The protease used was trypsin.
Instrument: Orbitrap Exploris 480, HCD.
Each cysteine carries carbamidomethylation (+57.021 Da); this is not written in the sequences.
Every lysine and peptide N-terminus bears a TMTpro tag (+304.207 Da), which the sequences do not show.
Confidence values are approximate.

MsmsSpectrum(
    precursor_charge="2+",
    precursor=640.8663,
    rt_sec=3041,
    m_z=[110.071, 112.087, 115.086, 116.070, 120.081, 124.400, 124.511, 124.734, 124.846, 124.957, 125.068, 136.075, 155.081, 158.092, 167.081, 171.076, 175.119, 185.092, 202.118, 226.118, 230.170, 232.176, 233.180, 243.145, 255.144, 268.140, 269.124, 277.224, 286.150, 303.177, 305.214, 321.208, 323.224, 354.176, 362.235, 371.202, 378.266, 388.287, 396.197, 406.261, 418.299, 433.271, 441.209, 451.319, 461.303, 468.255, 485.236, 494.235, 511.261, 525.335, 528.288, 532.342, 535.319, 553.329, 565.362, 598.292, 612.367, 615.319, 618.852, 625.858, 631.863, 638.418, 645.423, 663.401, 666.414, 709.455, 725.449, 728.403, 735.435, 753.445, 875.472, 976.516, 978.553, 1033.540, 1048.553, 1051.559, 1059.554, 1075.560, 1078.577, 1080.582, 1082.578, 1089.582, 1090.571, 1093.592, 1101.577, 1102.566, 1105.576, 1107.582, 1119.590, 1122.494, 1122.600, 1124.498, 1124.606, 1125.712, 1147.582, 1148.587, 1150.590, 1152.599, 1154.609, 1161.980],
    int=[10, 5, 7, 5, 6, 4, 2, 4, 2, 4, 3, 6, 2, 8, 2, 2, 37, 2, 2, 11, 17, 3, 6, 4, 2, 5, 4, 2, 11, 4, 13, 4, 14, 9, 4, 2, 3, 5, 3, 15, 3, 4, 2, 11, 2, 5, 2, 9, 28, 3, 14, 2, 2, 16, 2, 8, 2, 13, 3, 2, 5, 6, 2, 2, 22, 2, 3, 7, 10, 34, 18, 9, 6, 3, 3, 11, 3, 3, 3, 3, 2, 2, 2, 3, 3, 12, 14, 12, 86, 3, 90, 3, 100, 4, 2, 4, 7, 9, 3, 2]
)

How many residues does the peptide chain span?
The peptide is 8 residues long.

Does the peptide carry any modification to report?
No modifications to list.

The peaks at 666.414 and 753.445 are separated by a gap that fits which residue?
It works out to 87.031, which fits serine (S) (residue mass 87.032).

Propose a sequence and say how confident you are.
TFISPQQR, 0.99

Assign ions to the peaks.
175.119,y1
303.177,y2
528.288,y4
615.319,y5
728.403,y6
875.472,y7
406.261,b1
553.329,b2
666.414,b3
753.445,b4
978.553,b6
158.092,y1-NH3
286.150,y2-NH3
511.261,y4-NH3
598.292,y5-NH3
535.319,b2-H2O
735.435,b4-H2O
1089.582,b7-NH3
378.266,a1
525.335,a2
638.418,a3
725.449,a4
631.863,p-H2O++
354.176,int PQQ
441.209,int SPQQ
112.087,R-NH3 immonium
120.081,F immonium
305.214,intact tag